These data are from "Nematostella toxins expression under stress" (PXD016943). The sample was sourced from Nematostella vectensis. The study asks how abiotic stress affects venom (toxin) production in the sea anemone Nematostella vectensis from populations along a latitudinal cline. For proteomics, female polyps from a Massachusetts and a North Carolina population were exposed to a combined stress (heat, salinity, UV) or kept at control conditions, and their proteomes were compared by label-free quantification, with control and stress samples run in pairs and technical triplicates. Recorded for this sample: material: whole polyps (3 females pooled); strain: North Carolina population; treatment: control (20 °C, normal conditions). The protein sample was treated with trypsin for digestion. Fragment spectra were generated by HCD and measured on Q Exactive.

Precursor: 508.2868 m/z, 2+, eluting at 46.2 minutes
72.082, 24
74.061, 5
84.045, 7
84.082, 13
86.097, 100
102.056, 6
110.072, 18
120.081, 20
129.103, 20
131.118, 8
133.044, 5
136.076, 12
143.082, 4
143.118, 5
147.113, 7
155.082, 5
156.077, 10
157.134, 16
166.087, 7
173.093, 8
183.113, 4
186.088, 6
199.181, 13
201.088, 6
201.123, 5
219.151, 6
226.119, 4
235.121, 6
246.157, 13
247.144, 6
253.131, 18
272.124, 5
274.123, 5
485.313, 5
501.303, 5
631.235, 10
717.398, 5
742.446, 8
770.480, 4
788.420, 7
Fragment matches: 86.097 is imm L/I, 72.082 is imm V, 129.103 is y1-H2O, 84.082 is imm K-NH3, 742.446 is y8, 147.113 is y1, 133.044 is imm C(cam), 501.303 is y5, 274.123 is b2
Peptide: LC[Carbamidomethyl]AAVGPSIK (45%)
Neutral mass: 1014.559 Da